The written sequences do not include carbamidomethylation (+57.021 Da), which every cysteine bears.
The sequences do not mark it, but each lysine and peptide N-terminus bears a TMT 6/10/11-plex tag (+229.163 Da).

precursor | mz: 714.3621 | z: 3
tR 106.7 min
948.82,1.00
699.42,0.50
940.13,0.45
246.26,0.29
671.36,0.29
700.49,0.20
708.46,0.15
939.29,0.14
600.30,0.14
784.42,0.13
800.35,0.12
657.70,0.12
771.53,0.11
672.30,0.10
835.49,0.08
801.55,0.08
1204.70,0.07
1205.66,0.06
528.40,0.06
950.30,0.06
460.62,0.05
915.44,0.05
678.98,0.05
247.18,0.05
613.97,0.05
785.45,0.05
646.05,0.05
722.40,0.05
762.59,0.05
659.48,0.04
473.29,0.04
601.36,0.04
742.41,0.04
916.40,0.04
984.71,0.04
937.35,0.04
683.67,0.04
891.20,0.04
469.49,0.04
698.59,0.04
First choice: AALDALMCEHTPQIDAR [almost certain]
Mods: only the fixed ones
Theoretical neutral mass: 2140.0608 Da
Intensity explained: 72%
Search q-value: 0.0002
Protein: Methyltransferase domain-containing protein (PAPYR_4292, A0ABQ8UNI1)
Protein positions: 121-137
Observed mass: 2140.064 Da
Order not fixed by the main ion series: A1-D4, C8-E9, P12-I14, A16-R17
Fragment ions:
b15²⁺	948.82
y6	699.42
y2	246.26
b5	671.36
y6 iso1	700.49
p-H2O³⁺	708.46
b15-H2O²⁺	939.29
b4	600.30
b6	784.42
y7	800.35
y13²⁺	771.53
b5 iso1	672.30
b9	1204.70
b9 iso1	1205.66
b7	915.44
y10²⁺	613.97
b6 iso1	785.45
b4 iso1	601.36
y8	937.35
b14²⁺	891.20
y8²⁺	469.49

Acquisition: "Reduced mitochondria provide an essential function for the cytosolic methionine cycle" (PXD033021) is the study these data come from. The sample was prepared from Paratrimastix pyriformis. Recorded for this sample: material: cells; tmt channels: differential centrifugation subcellular fractions (LOPIT). The proteins underwent trypsin digestion. Mass spectrometer: Orbitrap Fusion. Fragmentation method: CID. Fragment masses are of low resolution, good to about 0.5 m/z.